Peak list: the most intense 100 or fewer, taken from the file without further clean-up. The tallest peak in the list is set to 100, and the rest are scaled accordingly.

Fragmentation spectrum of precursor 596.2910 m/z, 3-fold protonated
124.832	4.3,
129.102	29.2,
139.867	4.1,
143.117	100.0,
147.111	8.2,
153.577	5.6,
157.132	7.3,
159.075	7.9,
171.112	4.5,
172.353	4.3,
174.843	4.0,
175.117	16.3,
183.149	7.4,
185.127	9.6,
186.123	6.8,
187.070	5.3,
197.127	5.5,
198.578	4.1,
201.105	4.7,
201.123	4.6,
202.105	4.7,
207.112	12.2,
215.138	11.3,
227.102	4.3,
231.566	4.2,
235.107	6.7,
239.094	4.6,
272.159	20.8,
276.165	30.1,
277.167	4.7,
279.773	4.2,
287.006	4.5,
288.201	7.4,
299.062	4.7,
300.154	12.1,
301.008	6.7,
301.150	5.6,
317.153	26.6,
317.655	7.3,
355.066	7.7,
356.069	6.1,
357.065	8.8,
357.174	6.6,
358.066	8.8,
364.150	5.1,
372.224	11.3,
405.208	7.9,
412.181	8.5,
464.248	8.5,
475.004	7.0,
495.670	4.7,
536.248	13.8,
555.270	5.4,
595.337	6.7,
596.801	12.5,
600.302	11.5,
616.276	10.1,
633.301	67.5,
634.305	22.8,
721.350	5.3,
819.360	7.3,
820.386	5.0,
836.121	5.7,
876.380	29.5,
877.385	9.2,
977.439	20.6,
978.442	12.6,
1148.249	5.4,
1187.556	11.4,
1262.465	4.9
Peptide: [Carbamidomethyl]-IEGKDPLTGGEPMETR
Match probability: 85%
Alternatives: something else, 15%
PTMs: carbamidomethylation on the N-terminus; Chemical formula: C74H123N21O28S; Monoisotopic mass: 1785.8567 Da; Backbone bonds with an ion: 12 of 15
Fragment assignments: 143.117 (a1), 159.075 (int(TG)), 171.112 (b1), 175.117 (y1), 186.123 (int(GK)), 187.070 (int(EG)), 197.127 (int(LT-H2O)), 215.138 (int(LT)), 227.102 (int(EP)), 272.159 (a2), 276.165 (y2), 277.167 (y2 iso1), 300.154 (b2), 301.150 (int(GKD)), 317.153 (y5++), 317.655 (y5++ iso1), 357.174 (b3), 405.208 (y3), 536.248 (y4), 555.270 (int(PLTGGE)), 600.302 (b5), 616.276 (y5-NH3), 633.301 (y5), 634.305 (y5 iso1), 819.360 (y7), 876.380 (y8), 877.385 (y8 iso1), 977.439 (y9), 978.442 (y9 iso1), 1187.556 (y11)

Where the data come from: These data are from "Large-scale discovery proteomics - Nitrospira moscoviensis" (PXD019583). The sample under study is from Nitrospira moscoviensis. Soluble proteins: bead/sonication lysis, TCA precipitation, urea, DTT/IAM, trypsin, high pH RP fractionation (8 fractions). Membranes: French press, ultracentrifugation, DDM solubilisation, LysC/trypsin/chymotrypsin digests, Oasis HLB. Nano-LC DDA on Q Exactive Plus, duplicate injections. The sample was digested using trypsin.